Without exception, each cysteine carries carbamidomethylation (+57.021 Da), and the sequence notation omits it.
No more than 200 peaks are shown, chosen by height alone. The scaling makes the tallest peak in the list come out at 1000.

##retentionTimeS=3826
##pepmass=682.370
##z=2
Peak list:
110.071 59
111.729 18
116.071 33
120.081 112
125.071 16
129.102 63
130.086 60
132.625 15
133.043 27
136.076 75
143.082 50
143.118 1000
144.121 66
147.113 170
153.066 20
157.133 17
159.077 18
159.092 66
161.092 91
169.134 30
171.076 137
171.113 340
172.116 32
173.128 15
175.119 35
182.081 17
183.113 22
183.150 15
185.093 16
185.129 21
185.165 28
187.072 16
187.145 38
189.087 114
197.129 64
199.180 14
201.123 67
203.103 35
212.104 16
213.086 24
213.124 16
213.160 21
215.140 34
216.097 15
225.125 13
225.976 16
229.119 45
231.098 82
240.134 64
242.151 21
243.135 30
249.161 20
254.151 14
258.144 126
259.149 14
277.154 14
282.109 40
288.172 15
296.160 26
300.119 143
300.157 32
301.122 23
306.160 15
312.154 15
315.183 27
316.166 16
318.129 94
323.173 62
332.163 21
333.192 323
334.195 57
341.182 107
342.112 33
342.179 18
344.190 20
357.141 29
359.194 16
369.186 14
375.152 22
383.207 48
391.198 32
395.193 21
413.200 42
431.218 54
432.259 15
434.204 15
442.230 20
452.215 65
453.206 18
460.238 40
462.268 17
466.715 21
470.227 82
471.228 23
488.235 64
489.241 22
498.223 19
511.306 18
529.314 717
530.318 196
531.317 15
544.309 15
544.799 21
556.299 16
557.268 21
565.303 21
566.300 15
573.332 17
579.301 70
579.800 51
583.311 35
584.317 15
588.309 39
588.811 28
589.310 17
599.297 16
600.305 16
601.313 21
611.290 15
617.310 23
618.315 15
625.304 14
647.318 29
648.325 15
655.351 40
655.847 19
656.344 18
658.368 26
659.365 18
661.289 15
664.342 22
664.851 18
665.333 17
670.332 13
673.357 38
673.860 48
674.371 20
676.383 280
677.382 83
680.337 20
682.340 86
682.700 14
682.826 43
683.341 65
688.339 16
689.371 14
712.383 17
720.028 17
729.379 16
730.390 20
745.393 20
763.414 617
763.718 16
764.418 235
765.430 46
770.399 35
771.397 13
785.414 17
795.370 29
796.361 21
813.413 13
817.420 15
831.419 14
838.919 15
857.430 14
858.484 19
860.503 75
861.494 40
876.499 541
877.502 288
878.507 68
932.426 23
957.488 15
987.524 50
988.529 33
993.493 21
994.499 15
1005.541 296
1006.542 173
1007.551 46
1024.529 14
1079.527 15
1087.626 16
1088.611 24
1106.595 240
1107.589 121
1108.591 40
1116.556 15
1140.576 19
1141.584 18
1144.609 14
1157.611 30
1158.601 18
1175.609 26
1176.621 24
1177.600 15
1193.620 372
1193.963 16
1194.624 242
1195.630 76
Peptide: GISTELSFPVWK, confident, 99%
PTMs: none | Molecular formula: C65H98N14O18 | Explained intensity: 75% | Bonds covered: 10 of 11 | Neutral mass: 1362.725 Da | Residues the ladder does not order: G1-I2
Assigned peaks:
y1: 147.113
y2: 333.192
y3: 432.259
y4: 529.314
y5: 676.383
y6: 763.414
y7: 876.499
y8: 1005.541
y9: 1106.595
y10: 1193.620
b2: 171.113
b3: 258.144
b4: 359.194
b5: 488.235
b6: 601.313
y1-H2O: 129.102
y1-NH3: 130.086
y2-H2O: 315.183
y2-NH3: 316.166
y4-H2O: 511.306
y7-H2O: 858.484
y8-H2O: 987.524
y10-H2O: 1175.609
y10-H2O^2: 588.309
b3-H2O: 240.134
b4-H2O: 341.182
b5-H2O: 470.227
b6-H2O: 583.311
a2: 143.118
a5: 460.238
prec-H2O^2: 673.357
prec-NH3^2: 673.860
internal ST-CO: 161.092
internal PV-CO: 169.134
internal ST-H2O: 171.076
internal IS-CO: 173.128
internal IS-H2O: 183.113
internal ST: 189.087
internal PV: 197.129
internal IS: 201.123
internal TE-CO: 203.103
internal TE-H2O: 213.086
internal EL-CO: 215.140
internal EL-H2O: 225.125
internal TE: 231.098
internal EL: 243.135
internal STE-H2O: 300.119
internal STE: 318.129
internal SFP: 332.163
internal PVW: 383.207
immonium F: 120.081
immonium W: 159.092
a2 iso1: 144.121
b2 iso1: 172.116
b3 iso1: 259.149
internal STE-H2O iso1: 301.122
y2 iso1: 334.195
b5-H2O iso1: 471.228
b5 iso1: 489.241
y4 iso1: 530.318
y4 iso2: 531.317
b6-H2O iso1: 584.317
y10-H2O^2 iso1: 588.811
y10-H2O^2 iso2: 589.310
y5 iso1: 677.382
y6 iso1: 764.418
y7 iso1: 877.502
y7 iso2: 878.507
y8-H2O iso1: 988.529
y8 iso1: 1006.542
y8 iso2: 1007.551
y9 iso1: 1107.589
y9 iso2: 1108.591
y10-H2O iso1: 1176.621
y10 iso1: 1194.624
y10 iso2: 1195.630

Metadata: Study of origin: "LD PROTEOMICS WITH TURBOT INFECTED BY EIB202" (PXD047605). Sample species: Scophthalmus maximus. Sample details: material: liver lipid droplets; time: 48 hours post-injection; treatment: PBS injection (control). Protein digestion was performed with trypsin. Instrument = Q Exactive HF; fragmentation = HCD.